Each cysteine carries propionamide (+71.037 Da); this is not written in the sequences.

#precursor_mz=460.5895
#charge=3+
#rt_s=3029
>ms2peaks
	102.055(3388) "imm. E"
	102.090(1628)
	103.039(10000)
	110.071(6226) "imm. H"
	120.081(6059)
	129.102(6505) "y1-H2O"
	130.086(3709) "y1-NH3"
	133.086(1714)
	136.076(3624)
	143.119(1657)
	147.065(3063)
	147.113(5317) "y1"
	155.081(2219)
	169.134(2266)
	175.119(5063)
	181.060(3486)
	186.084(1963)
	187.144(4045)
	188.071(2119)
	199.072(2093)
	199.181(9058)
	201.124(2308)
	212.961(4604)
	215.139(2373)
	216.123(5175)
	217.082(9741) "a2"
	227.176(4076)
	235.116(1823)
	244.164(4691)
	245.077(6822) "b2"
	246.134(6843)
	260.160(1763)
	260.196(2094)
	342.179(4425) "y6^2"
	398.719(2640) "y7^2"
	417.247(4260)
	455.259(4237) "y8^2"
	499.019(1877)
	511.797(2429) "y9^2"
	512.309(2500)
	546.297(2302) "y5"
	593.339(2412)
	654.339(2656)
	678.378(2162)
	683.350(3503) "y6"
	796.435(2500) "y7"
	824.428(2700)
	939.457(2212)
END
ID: DEILLLHQAAEK, confident, 99%
Chemical formula: C61H102N16O20
Theoretical neutral mass: 1378.7456 Da
Mass error: +0.8 ppm
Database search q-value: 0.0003

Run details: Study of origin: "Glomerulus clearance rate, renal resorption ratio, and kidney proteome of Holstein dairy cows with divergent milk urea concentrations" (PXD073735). The sample analysed here came from Bos taurus. Conditions of this sample: strain: German Holstein; material: kidney cortex and medulla; medium: total mixed ration, 15% crude protein. Digestion of the proteins employed trypsin. Recorded on Q Exactive HF.